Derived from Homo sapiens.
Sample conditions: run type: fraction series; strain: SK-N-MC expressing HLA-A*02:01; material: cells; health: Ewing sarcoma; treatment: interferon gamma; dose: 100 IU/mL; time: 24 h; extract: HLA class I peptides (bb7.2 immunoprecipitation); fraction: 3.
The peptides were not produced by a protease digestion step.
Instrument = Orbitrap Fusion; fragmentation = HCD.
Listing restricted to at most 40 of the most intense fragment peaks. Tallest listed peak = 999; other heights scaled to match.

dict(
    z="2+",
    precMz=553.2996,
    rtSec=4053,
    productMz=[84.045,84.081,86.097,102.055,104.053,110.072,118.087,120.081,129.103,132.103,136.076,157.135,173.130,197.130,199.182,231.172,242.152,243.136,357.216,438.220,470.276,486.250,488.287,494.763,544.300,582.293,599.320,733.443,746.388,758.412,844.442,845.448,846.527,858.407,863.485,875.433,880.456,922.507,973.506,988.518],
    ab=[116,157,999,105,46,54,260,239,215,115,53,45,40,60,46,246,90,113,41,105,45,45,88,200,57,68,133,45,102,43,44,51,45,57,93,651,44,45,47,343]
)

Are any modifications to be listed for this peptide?
No modification to report.

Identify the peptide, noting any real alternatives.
{"KLDNQFELV": "almost certain"}

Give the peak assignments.
- Imm-E-18, 84.05
- Imm-K-17, 84.08
- Imm-L/I, 86.10
- Imm-E, 102.06
- y1, 118.09
- Imm-F, 120.08
- y2, 231.17
- int EL, 243.14
- b3, 357.22
- b7^2, 438.22
- b8-17^2, 486.25
- b8^2, 494.76
- p-18^2, 544.30
- b5-17, 582.29
- b5, 599.32
- b6, 746.39
- b7-17, 858.41
- b7, 875.43
- b8, 988.52